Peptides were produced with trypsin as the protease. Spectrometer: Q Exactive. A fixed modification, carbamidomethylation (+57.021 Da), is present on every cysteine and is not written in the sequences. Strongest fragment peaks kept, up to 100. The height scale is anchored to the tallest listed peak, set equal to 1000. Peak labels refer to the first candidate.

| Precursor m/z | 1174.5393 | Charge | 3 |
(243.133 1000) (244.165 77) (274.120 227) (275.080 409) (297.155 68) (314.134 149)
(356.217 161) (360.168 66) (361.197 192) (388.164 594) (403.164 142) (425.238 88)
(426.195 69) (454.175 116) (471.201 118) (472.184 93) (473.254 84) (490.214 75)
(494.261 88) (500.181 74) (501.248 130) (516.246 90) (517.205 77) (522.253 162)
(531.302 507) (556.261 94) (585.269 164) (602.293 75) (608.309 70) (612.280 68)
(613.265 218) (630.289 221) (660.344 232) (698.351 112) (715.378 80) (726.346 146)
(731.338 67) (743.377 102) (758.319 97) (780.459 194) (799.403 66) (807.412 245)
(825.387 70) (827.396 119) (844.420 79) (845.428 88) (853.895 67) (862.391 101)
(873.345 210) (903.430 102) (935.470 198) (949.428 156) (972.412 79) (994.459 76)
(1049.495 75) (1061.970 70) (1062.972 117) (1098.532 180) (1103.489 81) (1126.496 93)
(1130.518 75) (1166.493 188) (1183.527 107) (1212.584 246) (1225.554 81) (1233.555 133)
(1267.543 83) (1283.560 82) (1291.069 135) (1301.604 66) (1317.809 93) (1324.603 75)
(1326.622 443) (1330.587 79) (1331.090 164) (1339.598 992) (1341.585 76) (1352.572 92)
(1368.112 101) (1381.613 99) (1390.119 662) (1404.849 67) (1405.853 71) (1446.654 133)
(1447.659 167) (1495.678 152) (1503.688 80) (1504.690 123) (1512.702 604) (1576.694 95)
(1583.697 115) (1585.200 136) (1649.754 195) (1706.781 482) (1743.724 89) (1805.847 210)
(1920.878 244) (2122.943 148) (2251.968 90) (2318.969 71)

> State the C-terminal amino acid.
That is arginine (R).

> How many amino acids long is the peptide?
A total of 29 residues.

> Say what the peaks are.
361.197 y2, 531.302 y4, 660.344 y5, 807.412 y6, 935.470 y7, 1098.532 y8, 1212.584 y9, 1326.622 y10, 1512.702 y11, 1649.754 y12, 825.387 y12²⁺, 1706.781 y13, 853.895 y13²⁺, 1805.847 y14, 903.430 y14²⁺, 1920.878 y15, 2122.943 y17, 1061.970 y17²⁺, 2251.968 y18, 1126.496 y18²⁺, 1233.555 y20²⁺, 1291.069 y21²⁺, 1339.598 y22²⁺, 1390.119 y23²⁺, 1446.654 y24²⁺, 1503.688 y25²⁺, 1583.697 y26²⁺, 243.133 b2, 356.217 b3, 516.246 b4, 630.289 b5, 743.377 b6, 844.420 b7, 1495.678 y11-NH3, 1330.587 y22-H2O²⁺, 1331.090 y22-NH3²⁺, 1381.613 y23-NH3²⁺, 612.280 b5-H2O, 613.265 b5-NH3, 726.346 b6-NH3, 827.396 b7-NH3, 602.293 a5, 715.378 a6, 274.120 int. IC, 275.080 int. CN, 314.134 int. TPD, 388.164 int. ICN, 403.164 int. EIC, 501.248 int. ICNL, 517.205 int. EICN, 556.261 int. PDTLE

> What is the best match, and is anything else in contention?
LEICNLTPDTLESDDVGHWNNYQFEGIWR
Confidence in the match: confident

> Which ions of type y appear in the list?
y2, y4, y5, y6, y7, y8, y9, y10, y11, y12, y13, y14, y15, y17, y18, y20, y21, y22, y23, y24, y25 and y26.

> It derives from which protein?
calpain-2 (LOC115597148, A0A671YQ70), residues 338 to 366.

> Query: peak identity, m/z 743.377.
mz=743.377; ion=b6; description=the first 6 residues (LEICNL), charge 1+

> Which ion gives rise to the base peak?
The peak at m/z 243.133 belongs to b2, i.e. the first 2 residues (LE), charge 1+.